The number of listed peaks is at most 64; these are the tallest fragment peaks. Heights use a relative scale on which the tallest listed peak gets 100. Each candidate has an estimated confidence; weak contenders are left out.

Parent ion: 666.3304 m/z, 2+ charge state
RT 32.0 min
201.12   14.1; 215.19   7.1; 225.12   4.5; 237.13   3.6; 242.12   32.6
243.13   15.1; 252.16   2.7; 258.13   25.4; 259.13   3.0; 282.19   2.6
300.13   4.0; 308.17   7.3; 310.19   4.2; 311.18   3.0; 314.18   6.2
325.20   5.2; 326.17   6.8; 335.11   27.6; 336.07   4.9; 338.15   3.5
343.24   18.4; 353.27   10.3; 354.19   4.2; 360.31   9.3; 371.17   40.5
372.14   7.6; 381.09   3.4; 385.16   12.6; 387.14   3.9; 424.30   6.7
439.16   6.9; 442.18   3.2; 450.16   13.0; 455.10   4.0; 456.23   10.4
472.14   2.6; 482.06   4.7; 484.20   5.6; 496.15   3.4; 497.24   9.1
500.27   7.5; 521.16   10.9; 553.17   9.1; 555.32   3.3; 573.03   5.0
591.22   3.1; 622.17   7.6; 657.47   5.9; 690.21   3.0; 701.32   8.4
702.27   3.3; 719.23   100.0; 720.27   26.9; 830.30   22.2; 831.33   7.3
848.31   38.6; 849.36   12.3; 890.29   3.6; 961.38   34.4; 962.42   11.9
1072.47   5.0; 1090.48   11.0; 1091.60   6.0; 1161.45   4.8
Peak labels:
mz,ion
335.11,y3 +GMK
450.16,y4 +D
521.16,y5 +A
622.17,y6 +T
719.23,y7 +P
360.31,y7²⁺
848.31,y8 +E
961.38,y9 +I
1090.48,y10 +E
1161.45,y11 +A
242.12,b3 +LGA
371.17,b4 +E
484.20,b5 +I
701.32,y7-H2O
830.30,y8-H2O
1072.47,y10-H2O
353.27,b4-H2O
343.24,a4
456.23,a5
372.14,b4 M+1
720.27,y7 M+1
849.36,y8 M+1
962.42,y9 M+1
1091.60,y10 M+1
Candidate sequences:
1) LGAEIEPTADGMK, very strong
Modifications: none
Calculated monoisotopic mass: 1330.6439 Da
Intensity explained: 67%
Species: Bacillus subtilis
Observed mass: 1330.646 Da
Residues the ladder does not order: L1-G2, G11-K13

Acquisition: The analysed material came from Bacillus subtilis subsp. subtilis NCIB 3610 = ATCC 6051 = DSM 10. Sample details: strain: NCIB 3610; material: pellicle biofilm cells; time: 32 h. Digested with trypsin. Fragmented using HCD. Fragment m/z values are accurate only to about 0.5.